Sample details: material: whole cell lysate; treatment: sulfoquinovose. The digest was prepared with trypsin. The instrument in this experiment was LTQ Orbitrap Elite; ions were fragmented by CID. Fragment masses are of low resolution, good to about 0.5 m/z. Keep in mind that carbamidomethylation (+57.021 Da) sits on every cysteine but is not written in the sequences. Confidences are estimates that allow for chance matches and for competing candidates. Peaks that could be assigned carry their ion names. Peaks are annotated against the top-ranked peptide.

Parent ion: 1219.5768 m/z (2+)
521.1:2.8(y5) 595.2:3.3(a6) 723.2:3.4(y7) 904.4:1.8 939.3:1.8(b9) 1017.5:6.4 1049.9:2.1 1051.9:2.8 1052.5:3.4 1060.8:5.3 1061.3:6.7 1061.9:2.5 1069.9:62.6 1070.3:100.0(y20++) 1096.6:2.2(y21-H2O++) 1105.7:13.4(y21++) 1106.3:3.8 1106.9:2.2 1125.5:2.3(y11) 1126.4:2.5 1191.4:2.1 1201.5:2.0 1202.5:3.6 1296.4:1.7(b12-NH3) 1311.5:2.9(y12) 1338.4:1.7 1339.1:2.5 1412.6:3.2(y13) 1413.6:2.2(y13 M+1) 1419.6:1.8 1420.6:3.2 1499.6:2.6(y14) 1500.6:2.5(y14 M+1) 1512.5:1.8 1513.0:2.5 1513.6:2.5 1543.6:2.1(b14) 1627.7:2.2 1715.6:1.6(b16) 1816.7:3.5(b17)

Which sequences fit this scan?
DIAPPESTQSTWTETATTFAAGR [0.99]

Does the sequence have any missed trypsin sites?
Zero missed sites.

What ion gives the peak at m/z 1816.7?
The m/z 1816.7 peak is b17, meaning the first 17 residues (DIAPPESTQSTWTETAT), charge 1+.

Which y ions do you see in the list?
y5, y7, y11, y12, y13, y14, y20 and y21.